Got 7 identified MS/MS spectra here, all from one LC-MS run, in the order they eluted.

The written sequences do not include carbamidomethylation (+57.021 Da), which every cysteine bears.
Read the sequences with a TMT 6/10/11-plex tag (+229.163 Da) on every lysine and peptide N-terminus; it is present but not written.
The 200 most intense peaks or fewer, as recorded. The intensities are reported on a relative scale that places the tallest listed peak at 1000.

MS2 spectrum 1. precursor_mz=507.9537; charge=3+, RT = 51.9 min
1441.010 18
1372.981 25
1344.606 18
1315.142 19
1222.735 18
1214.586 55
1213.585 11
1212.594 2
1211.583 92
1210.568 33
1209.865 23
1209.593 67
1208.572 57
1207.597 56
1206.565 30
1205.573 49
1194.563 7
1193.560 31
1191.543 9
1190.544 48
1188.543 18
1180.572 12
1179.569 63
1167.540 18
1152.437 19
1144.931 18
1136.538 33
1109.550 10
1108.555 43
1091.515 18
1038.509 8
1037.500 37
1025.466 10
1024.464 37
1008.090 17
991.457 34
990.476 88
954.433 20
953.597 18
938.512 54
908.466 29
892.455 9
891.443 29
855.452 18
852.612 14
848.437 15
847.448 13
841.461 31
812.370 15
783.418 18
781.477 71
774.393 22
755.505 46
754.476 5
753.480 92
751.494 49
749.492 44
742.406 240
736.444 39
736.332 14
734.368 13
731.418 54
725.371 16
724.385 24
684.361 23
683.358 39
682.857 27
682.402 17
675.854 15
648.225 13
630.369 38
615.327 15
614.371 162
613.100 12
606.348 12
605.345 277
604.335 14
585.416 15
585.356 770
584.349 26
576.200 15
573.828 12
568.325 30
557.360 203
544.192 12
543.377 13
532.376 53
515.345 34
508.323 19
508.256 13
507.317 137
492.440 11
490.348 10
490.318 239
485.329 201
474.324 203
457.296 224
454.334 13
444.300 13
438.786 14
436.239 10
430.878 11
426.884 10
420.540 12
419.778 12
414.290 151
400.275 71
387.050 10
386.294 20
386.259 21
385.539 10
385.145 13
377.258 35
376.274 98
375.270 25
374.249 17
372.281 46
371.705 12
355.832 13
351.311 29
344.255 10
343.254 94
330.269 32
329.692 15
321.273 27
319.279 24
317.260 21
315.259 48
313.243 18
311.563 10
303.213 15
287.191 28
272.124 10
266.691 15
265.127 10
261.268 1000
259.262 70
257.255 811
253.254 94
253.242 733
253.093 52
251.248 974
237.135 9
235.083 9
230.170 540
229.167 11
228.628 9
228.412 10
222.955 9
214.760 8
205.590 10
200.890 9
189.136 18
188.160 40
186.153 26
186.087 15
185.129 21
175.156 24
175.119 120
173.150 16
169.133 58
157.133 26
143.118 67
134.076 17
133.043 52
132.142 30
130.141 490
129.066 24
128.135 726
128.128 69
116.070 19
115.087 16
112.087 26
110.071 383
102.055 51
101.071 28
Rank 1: LAAECTDKR - highly likely, 90%
Mods: only the fixed ones; Monoisotopic mass: 1520.8387 Da; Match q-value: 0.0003; Order not shown by the fragments: T6-D7
Fragment ions:
imm E: 102.055
imm R-17: 112.087
reporter: 128.128
reporter: 128.135
reporter: 130.141
imm C(cam): 133.043
y1: 175.119
cleaved tag: 230.170
y2^2: 266.691
a1: 315.259
b1: 343.254
b1 isotope: 344.255
a2: 386.294
b2: 414.290
b3: 485.329
y2-17: 515.345
y2: 532.376
b4: 614.371
y4-17: 731.418
b5: 774.393
b7: 990.476
y7: 1108.555
y7 isotope: 1109.550

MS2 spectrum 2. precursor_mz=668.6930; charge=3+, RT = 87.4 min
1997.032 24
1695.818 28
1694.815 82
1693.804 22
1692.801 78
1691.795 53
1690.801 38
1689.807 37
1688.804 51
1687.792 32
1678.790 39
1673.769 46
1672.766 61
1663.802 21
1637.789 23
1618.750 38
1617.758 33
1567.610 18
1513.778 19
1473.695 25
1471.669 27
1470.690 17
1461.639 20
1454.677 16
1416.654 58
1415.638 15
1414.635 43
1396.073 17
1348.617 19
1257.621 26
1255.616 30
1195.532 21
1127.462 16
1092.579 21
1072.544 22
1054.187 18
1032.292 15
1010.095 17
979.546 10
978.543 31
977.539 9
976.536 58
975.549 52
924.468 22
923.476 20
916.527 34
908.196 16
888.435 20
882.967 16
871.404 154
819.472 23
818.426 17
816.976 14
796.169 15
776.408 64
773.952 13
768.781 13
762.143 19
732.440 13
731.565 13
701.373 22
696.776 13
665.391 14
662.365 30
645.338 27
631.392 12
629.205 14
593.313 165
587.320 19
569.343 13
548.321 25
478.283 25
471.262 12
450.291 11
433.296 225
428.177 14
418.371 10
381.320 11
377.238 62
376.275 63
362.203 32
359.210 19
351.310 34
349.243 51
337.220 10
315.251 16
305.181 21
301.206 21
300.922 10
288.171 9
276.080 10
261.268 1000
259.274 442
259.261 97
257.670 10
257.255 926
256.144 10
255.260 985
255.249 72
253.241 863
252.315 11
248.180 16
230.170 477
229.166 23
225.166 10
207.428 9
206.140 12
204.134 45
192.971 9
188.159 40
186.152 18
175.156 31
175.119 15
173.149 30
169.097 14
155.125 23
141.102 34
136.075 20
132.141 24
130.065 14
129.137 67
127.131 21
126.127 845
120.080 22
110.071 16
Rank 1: FTDYDKNNDGK - highly likely, 90%
Mods: only the fixed ones; Monoisotopic mass: 2003.0569 Da; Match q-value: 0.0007; Order not shown by the fragments: Y4-D5
Fragment ions:
imm F: 120.080
reporter: 126.127
reporter: 127.131
reporter: 129.137
imm Y: 136.075
cleaved tag: 230.170
a1: 349.243
y1: 376.275
b1: 377.238
y2: 433.296
a2: 450.291
b2: 478.283
y3: 548.321
b3: 593.313
y4-17: 645.338
y4: 662.365
y5: 776.408
b5: 871.404

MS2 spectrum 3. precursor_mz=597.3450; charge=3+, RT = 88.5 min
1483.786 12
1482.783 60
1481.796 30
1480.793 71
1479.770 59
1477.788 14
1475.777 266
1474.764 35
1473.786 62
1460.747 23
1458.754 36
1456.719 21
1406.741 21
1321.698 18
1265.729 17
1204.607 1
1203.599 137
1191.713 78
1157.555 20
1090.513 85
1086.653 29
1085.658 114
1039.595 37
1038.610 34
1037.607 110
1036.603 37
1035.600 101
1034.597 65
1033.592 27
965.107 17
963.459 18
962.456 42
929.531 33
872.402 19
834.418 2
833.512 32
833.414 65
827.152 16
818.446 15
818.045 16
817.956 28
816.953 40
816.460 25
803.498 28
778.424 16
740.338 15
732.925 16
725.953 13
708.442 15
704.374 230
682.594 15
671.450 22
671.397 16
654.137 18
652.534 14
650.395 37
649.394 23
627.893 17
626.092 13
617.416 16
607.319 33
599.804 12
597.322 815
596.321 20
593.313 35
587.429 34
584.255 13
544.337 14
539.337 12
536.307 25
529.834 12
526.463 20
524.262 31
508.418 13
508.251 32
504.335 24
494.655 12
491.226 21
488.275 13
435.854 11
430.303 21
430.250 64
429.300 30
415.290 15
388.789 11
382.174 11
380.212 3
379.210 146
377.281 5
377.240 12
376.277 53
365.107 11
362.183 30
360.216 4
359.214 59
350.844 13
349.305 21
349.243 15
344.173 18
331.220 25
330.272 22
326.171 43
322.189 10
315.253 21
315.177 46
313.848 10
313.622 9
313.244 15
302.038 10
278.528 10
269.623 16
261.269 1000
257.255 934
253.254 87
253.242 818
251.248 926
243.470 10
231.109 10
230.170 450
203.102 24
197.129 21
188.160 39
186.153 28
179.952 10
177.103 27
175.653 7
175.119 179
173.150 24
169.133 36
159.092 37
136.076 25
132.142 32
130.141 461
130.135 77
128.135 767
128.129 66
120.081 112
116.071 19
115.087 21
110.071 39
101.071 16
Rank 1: KIQEEPVEGFR - highly likely, 90%
Mods: only the fixed ones; Monoisotopic mass: 1789.0140 Da; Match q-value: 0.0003; Order not shown by the fragments: none
Fragment ions:
imm Q: 101.071
imm F: 120.081
reporter: 128.129
reporter: 128.135
reporter: 130.135
reporter: 130.141
y1: 175.119
cleaved tag: 230.170
y2: 322.189
y6-17^2: 344.173
y3-17: 362.183
y3: 379.210
y3 isotope: 380.212
y4-17: 491.226
y4: 508.251
b1: 587.429
y5: 607.319
y6: 704.374
y7: 833.414
y7 isotope: 834.418
y8: 962.456
y8 isotope: 963.459
y9: 1090.513
y10: 1203.599
y10 isotope: 1204.607

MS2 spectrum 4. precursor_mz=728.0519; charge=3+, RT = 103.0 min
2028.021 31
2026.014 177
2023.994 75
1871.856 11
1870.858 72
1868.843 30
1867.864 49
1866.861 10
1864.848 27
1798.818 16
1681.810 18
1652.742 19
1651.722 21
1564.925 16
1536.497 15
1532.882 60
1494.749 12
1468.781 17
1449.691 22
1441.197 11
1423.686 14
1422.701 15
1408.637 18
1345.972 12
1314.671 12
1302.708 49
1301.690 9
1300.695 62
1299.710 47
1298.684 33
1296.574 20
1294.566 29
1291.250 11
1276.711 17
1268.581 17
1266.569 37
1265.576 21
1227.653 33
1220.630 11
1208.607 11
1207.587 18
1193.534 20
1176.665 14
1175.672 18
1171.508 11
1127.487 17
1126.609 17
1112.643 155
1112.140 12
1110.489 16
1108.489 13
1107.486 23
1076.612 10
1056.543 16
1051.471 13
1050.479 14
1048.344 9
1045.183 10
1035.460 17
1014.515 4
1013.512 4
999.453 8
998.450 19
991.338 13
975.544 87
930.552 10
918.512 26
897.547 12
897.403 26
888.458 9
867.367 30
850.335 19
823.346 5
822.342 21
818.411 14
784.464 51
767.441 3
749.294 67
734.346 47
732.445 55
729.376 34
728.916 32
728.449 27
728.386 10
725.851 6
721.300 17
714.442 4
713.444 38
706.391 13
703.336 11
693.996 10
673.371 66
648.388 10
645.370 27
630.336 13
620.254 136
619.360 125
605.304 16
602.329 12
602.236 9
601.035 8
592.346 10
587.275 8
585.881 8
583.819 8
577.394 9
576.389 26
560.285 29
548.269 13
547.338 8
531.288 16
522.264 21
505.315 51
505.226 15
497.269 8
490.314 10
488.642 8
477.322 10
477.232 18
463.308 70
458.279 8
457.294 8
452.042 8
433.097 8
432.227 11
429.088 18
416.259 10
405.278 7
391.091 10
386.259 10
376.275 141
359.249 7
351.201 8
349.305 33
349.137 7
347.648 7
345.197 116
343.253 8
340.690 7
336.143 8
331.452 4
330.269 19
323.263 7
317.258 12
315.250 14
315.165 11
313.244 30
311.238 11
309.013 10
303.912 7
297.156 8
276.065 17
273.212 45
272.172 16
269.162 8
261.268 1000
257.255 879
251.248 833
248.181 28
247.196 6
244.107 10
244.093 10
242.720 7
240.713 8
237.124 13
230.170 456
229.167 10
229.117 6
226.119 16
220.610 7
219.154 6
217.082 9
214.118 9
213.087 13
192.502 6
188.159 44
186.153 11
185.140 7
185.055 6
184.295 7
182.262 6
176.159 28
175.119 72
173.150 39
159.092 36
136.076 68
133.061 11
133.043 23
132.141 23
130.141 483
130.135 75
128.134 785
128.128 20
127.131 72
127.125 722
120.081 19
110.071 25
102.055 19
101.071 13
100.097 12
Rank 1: DCDETKGWINEK - highly likely, 90%
Mods: only the fixed ones; Monoisotopic mass: 2181.1345 Da; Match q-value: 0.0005; Order not shown by the fragments: none
Fragment ions:
imm E: 102.055
reporter: 127.125
reporter: 127.131
reporter: 128.128
reporter: 128.134
reporter: 130.135
reporter: 130.141
imm C(cam): 133.043
imm W: 159.092
cleaved tag: 230.170
b1: 345.197
y1-17: 359.249
y1: 376.275
a2: 477.232
b2: 505.226
y2: 505.315
b3-18: 602.236
y3-17: 602.329
y3: 619.360
b3: 620.254
a4: 721.300
b8^2: 725.851
y4: 732.445
b4: 749.294
b5: 850.335
y5: 918.512
y6: 975.544
b6: 1207.587

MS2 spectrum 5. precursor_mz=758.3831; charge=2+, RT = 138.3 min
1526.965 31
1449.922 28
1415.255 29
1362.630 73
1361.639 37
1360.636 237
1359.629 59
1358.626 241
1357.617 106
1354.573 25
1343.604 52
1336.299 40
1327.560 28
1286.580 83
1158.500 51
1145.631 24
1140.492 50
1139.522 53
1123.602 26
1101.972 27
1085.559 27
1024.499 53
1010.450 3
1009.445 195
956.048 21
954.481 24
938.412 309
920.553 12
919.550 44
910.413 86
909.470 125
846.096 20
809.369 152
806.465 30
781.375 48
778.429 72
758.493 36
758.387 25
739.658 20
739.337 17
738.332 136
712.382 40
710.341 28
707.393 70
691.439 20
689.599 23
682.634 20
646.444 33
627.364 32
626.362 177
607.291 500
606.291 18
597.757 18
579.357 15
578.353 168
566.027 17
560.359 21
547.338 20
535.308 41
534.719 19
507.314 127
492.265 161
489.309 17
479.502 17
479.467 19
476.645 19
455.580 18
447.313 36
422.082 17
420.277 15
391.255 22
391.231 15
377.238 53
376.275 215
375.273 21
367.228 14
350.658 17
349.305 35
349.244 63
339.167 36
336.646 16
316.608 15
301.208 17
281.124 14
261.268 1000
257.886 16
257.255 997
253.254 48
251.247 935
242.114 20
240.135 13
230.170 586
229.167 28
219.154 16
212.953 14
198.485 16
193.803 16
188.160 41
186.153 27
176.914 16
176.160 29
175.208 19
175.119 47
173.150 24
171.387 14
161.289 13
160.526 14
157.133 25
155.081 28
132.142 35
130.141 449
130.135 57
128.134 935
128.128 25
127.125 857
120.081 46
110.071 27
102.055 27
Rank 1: FDDMAEAMK - almost certain, 99%
Mods: only the fixed ones; Monoisotopic mass: 1514.7515 Da; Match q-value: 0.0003; Order not shown by the fragments: none
Fragment ions:
imm E: 102.055
imm F: 120.081
reporter: 127.125
reporter: 128.128
reporter: 128.134
reporter: 130.135
reporter: 130.141
cleaved tag: 230.170
a1: 349.244
y1: 376.275
b1: 377.238
b2: 492.265
y2: 507.314
y3: 578.353
y3 isotope: 579.357
b3: 607.291
y4: 707.393
a4: 710.341
b4: 738.332
b4 isotope: 739.337
prec^2: 758.387
y5: 778.429
a5: 781.375
b5: 809.369
y6: 909.470
a6: 910.413
b6: 938.412
b7: 1009.445
b7 isotope: 1010.450
y7: 1024.499
y8: 1139.522
b8: 1140.492

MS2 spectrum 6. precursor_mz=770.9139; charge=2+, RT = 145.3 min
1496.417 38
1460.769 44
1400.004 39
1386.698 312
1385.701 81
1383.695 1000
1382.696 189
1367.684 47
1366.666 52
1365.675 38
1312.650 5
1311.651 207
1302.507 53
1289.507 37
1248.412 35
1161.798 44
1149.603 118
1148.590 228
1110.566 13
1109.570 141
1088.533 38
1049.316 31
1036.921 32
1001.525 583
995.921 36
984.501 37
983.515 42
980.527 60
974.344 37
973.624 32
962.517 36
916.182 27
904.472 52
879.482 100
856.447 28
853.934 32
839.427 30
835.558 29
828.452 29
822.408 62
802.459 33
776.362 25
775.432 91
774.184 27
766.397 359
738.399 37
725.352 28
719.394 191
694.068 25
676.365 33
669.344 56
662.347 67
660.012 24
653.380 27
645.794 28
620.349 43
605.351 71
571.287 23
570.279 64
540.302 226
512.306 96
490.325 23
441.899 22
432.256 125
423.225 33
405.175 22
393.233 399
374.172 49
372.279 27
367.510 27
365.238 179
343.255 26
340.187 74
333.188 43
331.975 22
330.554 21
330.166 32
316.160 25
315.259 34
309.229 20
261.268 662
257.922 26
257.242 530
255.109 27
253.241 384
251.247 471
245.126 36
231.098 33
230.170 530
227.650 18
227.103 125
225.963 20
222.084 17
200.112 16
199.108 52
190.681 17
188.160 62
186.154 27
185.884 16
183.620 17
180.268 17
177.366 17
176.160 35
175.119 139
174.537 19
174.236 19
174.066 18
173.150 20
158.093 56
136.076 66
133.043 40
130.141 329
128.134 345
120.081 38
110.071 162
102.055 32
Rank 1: YFPEITEVASR - almost certain, 99%
Mods: only the fixed ones; Monoisotopic mass: 1539.8136 Da; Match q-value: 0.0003; Order not shown by the fragments: A9-S10
Fragment ions:
imm E: 102.055
imm F: 120.081
reporter: 128.134
reporter: 130.141
imm Y: 136.076
y1-17: 158.093
y1: 175.119
cleaved tag: 230.170
y2-17: 245.126
y3-17: 316.160
int(TEV): 330.166
y3: 333.188
int(PEI): 340.187
a1: 365.238
int(FPE): 374.172
b1: 393.233
y4: 432.256
a2: 512.306
b2: 540.302
int(PEITE): 570.279
int(PEITE) isotope: 571.287
y6: 662.347
int(PEITEV): 669.344
a4: 738.399
b4: 766.397
y7: 775.432
b5: 879.482
y8: 904.472
b6-18: 962.517
b6: 980.527
y9-18: 983.515
y9-17: 984.501
y9: 1001.525
b7: 1109.570
b7 isotope: 1110.566
y10: 1148.590
y10 isotope: 1149.603

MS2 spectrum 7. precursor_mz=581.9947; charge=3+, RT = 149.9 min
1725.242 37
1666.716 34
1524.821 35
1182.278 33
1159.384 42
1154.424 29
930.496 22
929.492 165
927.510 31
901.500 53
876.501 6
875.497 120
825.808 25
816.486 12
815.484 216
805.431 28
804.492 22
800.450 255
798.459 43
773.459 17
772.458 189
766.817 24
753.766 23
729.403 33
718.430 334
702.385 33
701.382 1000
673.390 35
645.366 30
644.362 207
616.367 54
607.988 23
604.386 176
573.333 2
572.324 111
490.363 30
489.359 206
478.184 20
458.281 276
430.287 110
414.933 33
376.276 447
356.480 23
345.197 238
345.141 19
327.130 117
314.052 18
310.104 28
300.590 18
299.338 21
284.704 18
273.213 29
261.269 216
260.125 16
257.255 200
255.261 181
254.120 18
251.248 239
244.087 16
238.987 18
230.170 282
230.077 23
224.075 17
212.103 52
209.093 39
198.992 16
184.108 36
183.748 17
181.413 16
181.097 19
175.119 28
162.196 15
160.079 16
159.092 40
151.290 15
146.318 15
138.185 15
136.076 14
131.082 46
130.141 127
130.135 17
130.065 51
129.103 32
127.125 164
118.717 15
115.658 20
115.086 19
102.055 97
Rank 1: DIWGVEPNDIK - almost certain, 99%
Mods: only the fixed ones; Monoisotopic mass: 1742.9609 Da; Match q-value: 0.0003; Order not shown by the fragments: none
Fragment ions:
imm E: 102.055
reporter: 127.125
reporter: 130.135
reporter: 130.141
imm W: 159.092
int(PN-28): 184.108
int(PN): 212.103
int(ND): 230.077
cleaved tag: 230.170
int(PND): 327.130
b1: 345.197
y1: 376.276
a2: 430.287
b2: 458.281
y2: 489.359
y2 isotope: 490.363
y3: 604.386
a3: 616.367
b3: 644.362
b3 isotope: 645.366
a4: 673.390
b4: 701.382
b4 isotope: 702.385
y4: 718.430
a5: 772.458
a5 isotope: 773.459
y5-17: 798.459
b5: 800.450
y5: 815.484
y5 isotope: 816.486
a6: 901.500
b6: 929.492
b6 isotope: 930.496

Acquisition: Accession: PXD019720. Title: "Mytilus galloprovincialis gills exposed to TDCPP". This sample is of Mytilus galloprovincialis origin. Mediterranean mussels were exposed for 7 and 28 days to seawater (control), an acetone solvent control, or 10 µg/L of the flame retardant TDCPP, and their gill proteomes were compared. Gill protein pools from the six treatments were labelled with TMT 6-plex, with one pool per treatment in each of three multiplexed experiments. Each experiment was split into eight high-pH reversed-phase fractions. Sample conditions: run type: fraction series; material: gills; mixed conditions: control, solvent control (acetone) and TDCPP 10 µg/L at 7 and 28 days; extract: high pH reversed-phase peptide fraction; fraction: fraction 4. For digestion, trypsin was used. The measurements were made on LTQ Orbitrap Elite.